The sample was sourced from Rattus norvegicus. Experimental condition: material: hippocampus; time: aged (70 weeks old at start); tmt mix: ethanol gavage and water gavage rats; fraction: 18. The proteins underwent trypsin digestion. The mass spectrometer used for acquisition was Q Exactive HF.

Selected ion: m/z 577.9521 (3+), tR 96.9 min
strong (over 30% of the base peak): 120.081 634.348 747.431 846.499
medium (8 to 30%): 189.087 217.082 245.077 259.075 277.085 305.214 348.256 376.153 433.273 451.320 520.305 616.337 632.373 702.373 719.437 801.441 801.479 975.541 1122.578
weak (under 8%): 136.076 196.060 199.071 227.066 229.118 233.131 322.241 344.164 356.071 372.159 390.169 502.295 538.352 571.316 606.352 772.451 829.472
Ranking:
- (tmtpro)-QSNLVEM(ox)IFSED | very high
PTMs: a TMTpro tag on the N-terminus and oxidation on M7 | Formula: C68[13C]7H119N15[15N]2O27S | Calculated monoisotopic mass: 1730.8358 Da | Precursor mass error: -0.7 ppm | Intensity explained: 78% | Cleavages seen: 7 of 11 | Source protein: Thioredoxin domain-containing protein 17 (Txndc17, B0K010) | Neutral mass: 1730.834 Da | Residues whose order the peaks leave open: I8-D12
Fragment annotation: [(120.081, "Imm-F"), (189.087, "SE-CO internal"), (199.071, "SE-H2O internal"), (217.082, "SE internal"), (229.118, "VE internal"), (245.077, "y2-H2O+"), (259.075, "EM(ox)-H2O internal"), (277.085, "EM(ox) internal"), (305.214, "intact tag"), (372.159, "EM(ox)I-H2O internal"), (376.153, "VEM(ox) internal"), (390.169, "EM(ox)I internal"), (433.273, "b1+"), (502.295, "b2-H2O+"), (520.305, "b2+"), (606.352, "a3+"), (616.337, "b3-H2O+"), (634.348, "b3+"), (719.437, "a4+"), (747.431, "b4+"), (829.472, "b5-NH3+"), (846.499, "b5+"), (975.541, "b6+"), (1122.578, "b7+")]